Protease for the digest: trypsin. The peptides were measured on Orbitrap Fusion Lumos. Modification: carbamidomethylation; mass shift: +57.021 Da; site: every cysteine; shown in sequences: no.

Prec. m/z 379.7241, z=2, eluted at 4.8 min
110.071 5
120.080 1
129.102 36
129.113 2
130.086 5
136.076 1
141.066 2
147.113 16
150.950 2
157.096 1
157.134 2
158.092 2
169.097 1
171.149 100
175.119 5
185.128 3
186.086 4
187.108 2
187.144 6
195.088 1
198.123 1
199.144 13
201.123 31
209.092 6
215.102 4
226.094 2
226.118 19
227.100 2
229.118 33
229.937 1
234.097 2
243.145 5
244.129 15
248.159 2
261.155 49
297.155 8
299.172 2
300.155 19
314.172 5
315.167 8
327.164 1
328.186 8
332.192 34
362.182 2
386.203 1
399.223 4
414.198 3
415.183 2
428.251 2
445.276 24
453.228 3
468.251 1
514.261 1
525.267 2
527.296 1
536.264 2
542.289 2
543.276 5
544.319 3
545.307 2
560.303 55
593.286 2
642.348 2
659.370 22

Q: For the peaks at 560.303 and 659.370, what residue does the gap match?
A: Delta = 99.067; match: valine (V) (residue mass 99.068).

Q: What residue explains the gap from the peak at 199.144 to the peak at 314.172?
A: The step is 115.028; aspartate (D) has residue mass 115.027 and matches it.

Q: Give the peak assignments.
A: 147.113 -> y1; 261.155 -> y2; 332.192 -> y3; 445.276 -> y4; 560.303 -> y5; 659.370 -> y6; 199.144 -> b2; 314.172 -> b3; 129.102 -> y1-H2O; 130.086 -> y1-NH3; 243.145 -> y2-H2O; 244.129 -> y2-NH3; 315.167 -> y3-NH3; 428.251 -> y4-NH3; 542.289 -> y5-H2O; 543.276 -> y5-NH3; 642.348 -> y6-NH3; 171.149 -> a2; 157.134 -> internal LA-CO; 158.092 -> internal AN-CO; 185.128 -> internal LA; 186.086 -> internal AN; 187.108 -> internal VD-CO; 201.123 -> internal DL-CO; 215.102 -> internal VD; 229.118 -> internal DL; 299.172 -> internal LAN; 300.155 -> internal DLA; 328.186 -> internal VDL; 399.223 -> internal VDLA; 414.198 -> internal DLAN

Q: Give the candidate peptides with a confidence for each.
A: VVDLANK (0.99)

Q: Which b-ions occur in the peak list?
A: b2 and b3.

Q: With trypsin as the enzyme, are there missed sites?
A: No.

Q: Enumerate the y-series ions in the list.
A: y1, y2, y3, y4, y5 and y6.

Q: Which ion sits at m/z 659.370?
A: The ion y6 accounts for m/z 659.370: the last 6 residues (VDLANK), charge 1+.